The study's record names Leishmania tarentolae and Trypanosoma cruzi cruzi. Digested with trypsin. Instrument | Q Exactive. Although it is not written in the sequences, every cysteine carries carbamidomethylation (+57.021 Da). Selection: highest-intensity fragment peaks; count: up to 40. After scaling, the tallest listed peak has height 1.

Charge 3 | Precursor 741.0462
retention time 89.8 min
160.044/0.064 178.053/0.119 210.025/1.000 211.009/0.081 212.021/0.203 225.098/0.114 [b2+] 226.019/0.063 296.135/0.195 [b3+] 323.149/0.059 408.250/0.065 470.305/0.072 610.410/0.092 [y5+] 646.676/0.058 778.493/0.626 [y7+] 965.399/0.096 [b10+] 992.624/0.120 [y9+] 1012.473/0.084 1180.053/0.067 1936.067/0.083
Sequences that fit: {"SHAPAADEADYTTIPAPRLPK": 0.90}
Modifications: none
Formula: C98H153N27O32
Mass error: -0.3 ppm
Cleavages seen: 6 of 20
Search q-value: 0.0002
Observed mass: 2220.117 Da
Stretches of unproven order: S1-H2, P4-D10, Y11-T12, T13-I14, P15-A16, P17-K21